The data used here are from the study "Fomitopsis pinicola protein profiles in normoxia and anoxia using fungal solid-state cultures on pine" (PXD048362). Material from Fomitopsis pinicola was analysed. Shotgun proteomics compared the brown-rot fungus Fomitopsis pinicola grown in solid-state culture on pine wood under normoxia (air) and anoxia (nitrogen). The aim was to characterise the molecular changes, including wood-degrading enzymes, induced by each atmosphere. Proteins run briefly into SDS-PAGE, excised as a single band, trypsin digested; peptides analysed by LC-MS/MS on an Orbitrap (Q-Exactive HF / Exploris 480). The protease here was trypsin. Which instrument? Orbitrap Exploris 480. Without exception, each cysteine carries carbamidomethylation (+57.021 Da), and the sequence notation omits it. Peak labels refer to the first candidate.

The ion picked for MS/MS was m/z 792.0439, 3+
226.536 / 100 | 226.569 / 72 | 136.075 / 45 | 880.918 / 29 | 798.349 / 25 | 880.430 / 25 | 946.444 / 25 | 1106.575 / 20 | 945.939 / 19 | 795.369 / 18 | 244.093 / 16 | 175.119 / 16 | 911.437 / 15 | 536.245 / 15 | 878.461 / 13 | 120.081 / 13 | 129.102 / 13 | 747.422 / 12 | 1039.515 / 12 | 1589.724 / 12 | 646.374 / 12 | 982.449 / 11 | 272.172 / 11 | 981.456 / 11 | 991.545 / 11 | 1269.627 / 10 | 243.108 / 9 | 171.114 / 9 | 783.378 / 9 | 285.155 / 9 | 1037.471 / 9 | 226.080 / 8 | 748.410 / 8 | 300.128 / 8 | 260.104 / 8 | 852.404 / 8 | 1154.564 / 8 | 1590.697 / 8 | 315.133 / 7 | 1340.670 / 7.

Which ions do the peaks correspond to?
175.119 y1+
536.245 y4+
798.349 y6+
911.437 y7+
1039.515 y8+
1154.564 y9+
1589.724 y13+
795.369 y13++
880.430 y15++
945.939 y16++
981.456 y17++
171.114 b2+
285.155 b3+
260.104 internal-AMG
300.128 internal-GNQ
120.081 F immonium
946.444 y16++ M+1

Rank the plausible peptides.
LGNQAMGISSNFDKIFDMTER, probability 0.99